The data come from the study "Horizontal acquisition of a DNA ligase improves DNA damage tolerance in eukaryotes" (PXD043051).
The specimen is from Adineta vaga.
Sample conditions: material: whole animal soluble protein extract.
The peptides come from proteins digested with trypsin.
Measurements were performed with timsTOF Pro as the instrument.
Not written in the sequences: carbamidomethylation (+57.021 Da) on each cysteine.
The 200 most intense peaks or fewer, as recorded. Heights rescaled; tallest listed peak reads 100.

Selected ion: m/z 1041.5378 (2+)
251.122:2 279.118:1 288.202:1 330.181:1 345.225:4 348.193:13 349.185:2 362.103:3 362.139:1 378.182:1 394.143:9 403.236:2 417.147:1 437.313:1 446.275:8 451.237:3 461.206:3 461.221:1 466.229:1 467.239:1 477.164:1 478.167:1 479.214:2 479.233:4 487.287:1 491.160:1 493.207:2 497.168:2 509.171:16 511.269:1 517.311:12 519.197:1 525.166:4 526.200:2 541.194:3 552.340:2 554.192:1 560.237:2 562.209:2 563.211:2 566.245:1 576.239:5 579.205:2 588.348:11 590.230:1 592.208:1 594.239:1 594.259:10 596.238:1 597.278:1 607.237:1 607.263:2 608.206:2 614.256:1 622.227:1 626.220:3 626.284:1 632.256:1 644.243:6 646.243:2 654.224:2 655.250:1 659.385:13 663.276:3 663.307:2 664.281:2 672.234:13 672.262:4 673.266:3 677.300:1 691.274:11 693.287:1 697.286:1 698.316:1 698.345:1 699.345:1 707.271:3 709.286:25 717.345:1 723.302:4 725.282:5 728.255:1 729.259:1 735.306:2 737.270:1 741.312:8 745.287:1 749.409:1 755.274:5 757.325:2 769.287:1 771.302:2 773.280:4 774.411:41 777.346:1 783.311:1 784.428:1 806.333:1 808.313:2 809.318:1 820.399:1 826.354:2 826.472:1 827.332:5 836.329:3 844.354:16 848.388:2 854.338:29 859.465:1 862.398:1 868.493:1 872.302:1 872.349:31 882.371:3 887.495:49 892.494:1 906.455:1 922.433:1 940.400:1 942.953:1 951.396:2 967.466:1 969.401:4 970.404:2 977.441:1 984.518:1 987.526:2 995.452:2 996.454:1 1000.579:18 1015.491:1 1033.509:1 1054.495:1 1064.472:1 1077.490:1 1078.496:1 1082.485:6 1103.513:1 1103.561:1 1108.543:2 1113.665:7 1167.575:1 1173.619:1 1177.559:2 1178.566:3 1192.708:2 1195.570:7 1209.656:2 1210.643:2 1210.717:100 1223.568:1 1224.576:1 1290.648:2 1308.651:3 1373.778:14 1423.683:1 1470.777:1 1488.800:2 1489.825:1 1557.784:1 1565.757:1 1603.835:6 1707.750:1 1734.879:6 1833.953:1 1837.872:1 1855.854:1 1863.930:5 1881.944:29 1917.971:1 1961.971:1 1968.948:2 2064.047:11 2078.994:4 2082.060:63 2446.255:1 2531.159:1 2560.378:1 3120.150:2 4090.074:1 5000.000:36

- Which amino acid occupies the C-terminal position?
  Residue: arginine (R).

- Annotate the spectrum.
  - 288.202: y2 +LR
- 345.225: y3 +G
- 446.275: y4 +T
- 517.311: y5 +A
- 588.348: y6 +A
- 659.385: y7 +A
- 774.411: y8 +D
- 887.495: y9 +L
- 1000.579: y10 +L
- 1113.665: y11 +L
- 1210.717: y12 +P
- 1373.778: y13 +Y
- 1488.800: y14 +D
- 1603.835: y15 +D
- 1734.879: y16 +M
- 1881.944: y17 +F
- 348.193: b3 +TVF
- 479.233: b4 +M
- 594.259: b5 +D
- 709.286: b6 +D
- 872.349: b7 +Y
- 969.401: b8 +P
- 1082.485: b9 +L
- 1195.570: b10 +L
- 1308.651: b11 +L
- 1423.683: b12 +D
- 1565.757: b14 +AA
- 1192.708: y12-H2O
- 1863.930: y17-H2O
- 330.181: b3-H2O
- 461.221: b4-H2O
- 691.274: b6-H2O
- 854.338: b7-H2O
- 951.396: b8-H2O
- 1064.472: b9-H2O
- 1177.559: b10-H2O
- 1290.648: b11-H2O
- 451.237: a4
- 844.354: a7
- 1054.495: a9
- 1167.575: a10
- 2082.060: precursor
- 251.122: int. FM-CO
- 279.118: int. FM
- 362.103: int. MDD
- 378.182: int. VFM
- 394.143: int. FMD
- 437.313: int. PLLL
- 509.171: int. FMDD
- 525.166: int. MDDY
- 552.340: int. PLLLD
- 970.404: b8 M+1
- 1178.566: b10-H2O M+1

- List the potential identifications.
  TVFMDDYPLLLDAAATGLR
Confidence: almost certain, 99%
Other candidates: -

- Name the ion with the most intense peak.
  Peak m/z 1210.717 -> y12: the last 12 residues (PLLLDAAATGLR), charge 1+.